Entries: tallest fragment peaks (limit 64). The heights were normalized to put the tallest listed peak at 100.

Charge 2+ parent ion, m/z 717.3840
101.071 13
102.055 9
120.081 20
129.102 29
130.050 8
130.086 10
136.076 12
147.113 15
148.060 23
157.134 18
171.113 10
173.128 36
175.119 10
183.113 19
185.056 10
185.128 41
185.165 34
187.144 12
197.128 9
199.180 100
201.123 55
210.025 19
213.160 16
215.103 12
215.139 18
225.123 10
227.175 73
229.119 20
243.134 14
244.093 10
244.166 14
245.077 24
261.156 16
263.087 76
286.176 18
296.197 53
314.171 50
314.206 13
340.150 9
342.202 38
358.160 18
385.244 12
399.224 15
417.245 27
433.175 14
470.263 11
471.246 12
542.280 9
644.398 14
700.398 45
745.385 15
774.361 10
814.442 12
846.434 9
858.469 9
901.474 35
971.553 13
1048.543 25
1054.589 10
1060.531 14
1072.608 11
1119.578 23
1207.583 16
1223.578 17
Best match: ILAGDKPYITVDE, probability 0.90
Mods: none
Chemical formula: C65H104N14O22
Monoisotopic mass: 1432.7450 Da
Error: +5.9 ppm
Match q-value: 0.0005
Protein: Alpha-actinin (PLOB_00047588, A0ABN8PTB9)
Protein positions: 825-837
Taxon: Porites lobata
Termini: one end was not made by the enzyme
Stretches of unproven order: A3-D5, K6-Y8
Peak identities:
101.071 13 n/a
102.055 9 immonium E
120.081 20 n/a
129.102 29 n/a
130.050 8 y1-H2O
130.086 10 n/a
136.076 12 immonium Y
147.113 15 n/a
148.060 23 y1
157.134 18 n/a
171.113 10 n/a
173.128 36 n/a
175.119 10 n/a
183.113 19 n/a
185.056 10 n/a
185.128 41 n/a
185.165 34 n/a
187.144 12 n/a
197.128 9 n/a
199.180 100 a2
201.123 55 n/a
210.025 19 n/a
213.160 16 n/a
215.103 12 n/a
215.139 18 n/a
225.123 10 n/a
227.175 73 b2
229.119 20 n/a
243.134 14 n/a
244.093 10 AGD internal
244.166 14 n/a
245.077 24 y2-H2O
261.156 16 n/a
263.087 76 y2
286.176 18 n/a
296.197 53 ITV-H2O internal
314.171 50 n/a
314.206 13 ITV internal
340.150 9 n/a
342.202 38 n/a
358.160 18 n/a
385.244 12 n/a
399.224 15 n/a
417.245 27 n/a
433.175 14 n/a
470.263 11 b5
471.246 12 n/a
542.280 9 n/a
644.398 14 n/a
700.398 45 n/a
745.385 15 n/a
774.361 10 n/a
814.442 12 n/a
846.434 9 n/a
858.469 9 b8
901.474 35 n/a
971.553 13 b9
1048.543 25 n/a
1054.589 10 b10-H2O
1060.531 14 n/a
1072.608 11 b10
1119.578 23 n/a
1207.583 16 y11
1223.578 17 n/a

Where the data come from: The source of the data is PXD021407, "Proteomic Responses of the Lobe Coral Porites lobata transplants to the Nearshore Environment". Species sampled: Porites lobata. Conditions of this sample: material: coral fragment; extract: host S9 post-mitochondrial protein fraction, tryptic digest. The protein sample was treated with trypsin for digestion. The peptide ions were fragmented by HCD; the mass spectrometer was Q Exactive.